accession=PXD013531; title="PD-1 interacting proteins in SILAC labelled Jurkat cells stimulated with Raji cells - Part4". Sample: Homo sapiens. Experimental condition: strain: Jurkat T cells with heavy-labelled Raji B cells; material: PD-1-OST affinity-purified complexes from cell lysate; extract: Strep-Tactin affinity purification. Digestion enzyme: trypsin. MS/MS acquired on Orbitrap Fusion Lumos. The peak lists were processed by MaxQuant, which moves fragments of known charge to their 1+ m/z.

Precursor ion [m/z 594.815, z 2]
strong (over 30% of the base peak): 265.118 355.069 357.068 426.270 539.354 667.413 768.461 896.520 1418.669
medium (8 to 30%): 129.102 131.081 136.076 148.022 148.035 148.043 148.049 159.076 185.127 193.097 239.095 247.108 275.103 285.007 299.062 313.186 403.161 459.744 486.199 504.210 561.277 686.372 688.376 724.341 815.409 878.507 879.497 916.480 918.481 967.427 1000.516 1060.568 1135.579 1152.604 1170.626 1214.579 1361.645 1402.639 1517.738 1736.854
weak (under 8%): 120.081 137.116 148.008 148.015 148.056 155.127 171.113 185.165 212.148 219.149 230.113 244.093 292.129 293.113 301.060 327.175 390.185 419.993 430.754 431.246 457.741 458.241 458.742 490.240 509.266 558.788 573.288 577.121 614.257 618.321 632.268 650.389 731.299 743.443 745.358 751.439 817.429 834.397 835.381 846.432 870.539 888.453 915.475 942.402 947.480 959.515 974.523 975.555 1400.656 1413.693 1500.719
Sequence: EYQTQLIQR(+10) (firm, 99%)
PTMs: a heavy SILAC label on R9; Chemical formula: C45[13C]6H83N11[15N]4O17; Monoisotopic mass: 1187.6174 Da; Explained intensity: 34%; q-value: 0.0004
Marked peaks: 136.076 is imm. Y, 185.127 is y1, 265.118 is a2, 275.103 is b2-H2O, 293.113 is b2, 313.186 is y2, 403.161 is b3-H2O, 426.270 is y3, 504.210 is b4-H2O, 539.354 is y4, 632.268 is b5-H2O, 650.389 is y5-NH3, 667.413 is y5, 745.358 is b6-H2O, 751.439 is y6-NH3, 768.461 is y6, 878.507 is y7-H2O, 879.497 is y7-NH3, 896.520 is y7